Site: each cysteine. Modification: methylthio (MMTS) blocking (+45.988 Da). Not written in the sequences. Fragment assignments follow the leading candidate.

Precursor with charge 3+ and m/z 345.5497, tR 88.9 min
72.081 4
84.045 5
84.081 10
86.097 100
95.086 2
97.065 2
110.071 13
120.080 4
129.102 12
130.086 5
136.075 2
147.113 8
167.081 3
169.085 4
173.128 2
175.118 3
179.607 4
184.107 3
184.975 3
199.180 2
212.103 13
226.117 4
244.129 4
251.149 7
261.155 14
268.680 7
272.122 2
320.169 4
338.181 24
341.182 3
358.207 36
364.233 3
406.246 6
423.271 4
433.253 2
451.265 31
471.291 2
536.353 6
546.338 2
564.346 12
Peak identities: [(84.081, "imm(K-NH3)"), (86.097, "imm(L/I)"), (110.071, "imm(H)"), (129.102, "y1-H2O"), (130.086, "y1-NH3"), (147.113, "y1"), (173.128, "a2"), (179.607, "y3++"), (184.107, "internal-PN-CO"), (212.103, "internal-PN"), (244.129, "y2-NH3"), (251.149, "internal-LH"), (261.155, "y2"), (320.169, "b3-H2O"), (338.181, "b3"), (341.182, "y3-NH3"), (358.207, "y3"), (364.233, "internal-LHL"), (423.271, "a4"), (433.253, "b4-H2O"), (451.265, "b4"), (471.291, "y4"), (536.353, "a5"), (546.338, "b5-H2O"), (564.346, "b5")]
Best candidate: SLHLLIPNK (0.99)
PTMs: none | Mass error: -1.1 ppm | Explained intensity: 86% | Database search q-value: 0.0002 | Protein: General transcription and DNA repair factor IIH subunit TFB2 (TFB2, Q02939) | Order taken from the database: S1-H3

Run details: This sample is of Saccharomyces cerevisiae origin. Sample details: material: whole cell lysate, affinity pulldown eluate; medium: YPD; time: mid-exponential phase. The digest was prepared with trypsin. Measurements were performed with Q Exactive as the instrument.